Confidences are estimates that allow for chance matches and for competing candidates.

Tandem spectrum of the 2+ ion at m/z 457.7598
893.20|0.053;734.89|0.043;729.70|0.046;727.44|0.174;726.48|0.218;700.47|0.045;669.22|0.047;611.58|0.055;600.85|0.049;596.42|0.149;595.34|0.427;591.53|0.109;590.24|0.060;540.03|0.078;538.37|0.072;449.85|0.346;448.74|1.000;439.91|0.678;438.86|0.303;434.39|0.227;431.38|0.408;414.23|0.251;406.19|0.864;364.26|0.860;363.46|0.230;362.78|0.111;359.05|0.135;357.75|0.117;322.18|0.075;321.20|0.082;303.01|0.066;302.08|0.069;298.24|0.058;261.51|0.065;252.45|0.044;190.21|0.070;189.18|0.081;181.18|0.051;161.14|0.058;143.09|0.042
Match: STMGK(+4)PQR(+6) (confidence 99%)
PTMs: a SILAC label on K5 and a heavy SILAC label on R8 | Monoisotopic mass: 913.5049 Da | Mass error: +0.2 ppm | Backbone bonds with an ion: 6 of 7 | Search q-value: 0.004 | Measured neutral mass: 913.505 Da
Peak identities:
* 181.18 = y1 +R(+6)
* 406.19 = y3 +PQ
* 538.37 = y4 +K(+4)
* 595.34 = y5 +G
* 298.24 = y5 2+
* 726.48 = y6 +M
* 414.23 = y7 2+ +T
* 189.18 = b2 +ST
* 302.08 = b3-H2O
* 359.05 = b4-H2O
* 161.14 = a2
* 448.74 = p-H2O 2+
* 596.42 = y5 M+1

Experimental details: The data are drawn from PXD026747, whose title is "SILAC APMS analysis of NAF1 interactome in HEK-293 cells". This sample is of Homo sapiens origin. Sample details: strain: Flp-In T-REx 293; material: cells; time: 3 h induction. Proteolytic enzyme: trypsin. Instrument used: LTQ Orbitrap Elite. Expect fragment mass errors of up to 0.5 m/z.